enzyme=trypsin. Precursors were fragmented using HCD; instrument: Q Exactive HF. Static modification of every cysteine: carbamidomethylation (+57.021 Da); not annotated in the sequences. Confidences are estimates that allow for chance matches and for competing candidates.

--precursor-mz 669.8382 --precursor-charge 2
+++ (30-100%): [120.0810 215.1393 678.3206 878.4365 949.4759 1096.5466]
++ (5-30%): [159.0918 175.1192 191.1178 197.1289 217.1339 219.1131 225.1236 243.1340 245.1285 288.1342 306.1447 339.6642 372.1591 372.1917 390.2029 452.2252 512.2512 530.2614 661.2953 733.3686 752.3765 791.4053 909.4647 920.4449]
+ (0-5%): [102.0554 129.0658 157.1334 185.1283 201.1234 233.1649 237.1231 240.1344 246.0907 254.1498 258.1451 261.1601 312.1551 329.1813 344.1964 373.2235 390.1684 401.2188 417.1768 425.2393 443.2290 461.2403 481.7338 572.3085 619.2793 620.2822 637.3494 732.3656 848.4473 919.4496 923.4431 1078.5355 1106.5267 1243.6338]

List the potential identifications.
EIFASLPEYNR, probability 0.99

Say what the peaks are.
102.0554: a1 | 120.0810: immonium F | 175.1192: y1 | 191.1178: internal-FA-CO | 201.1234: internal-SL | 215.1393: a2 | 219.1131: internal-FA | 225.1236: b2-H2O | 233.1649: internal-IF-CO | 243.1340: b2 | 261.1601: internal-IF | 288.1342: internal-FAS-H2O | 306.1447: internal-FAS | 339.6642: y5^2 | 372.1917: b3-H2O | 390.1684: internal-PEY | 390.2029: b3 | 443.2290: b4-H2O | 452.2252: y3 | 461.2403: b4 | 530.2614: b5-H2O | 661.2953: y5-NH3 | 678.3206: y5 | 791.4053: y6 | 878.4365: y7 | 949.4759: y8 | 1078.5355: y9-H2O | 1096.5466: y9

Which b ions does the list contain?
b2, b3 and b4.

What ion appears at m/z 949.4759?
For m/z 949.4759, the assignment is y8: the last 8 residues (ASLPEYNR), charge 1+.

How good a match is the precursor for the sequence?
Referenced to the computed m/z of 669.8381, the error is +0.2 ppm.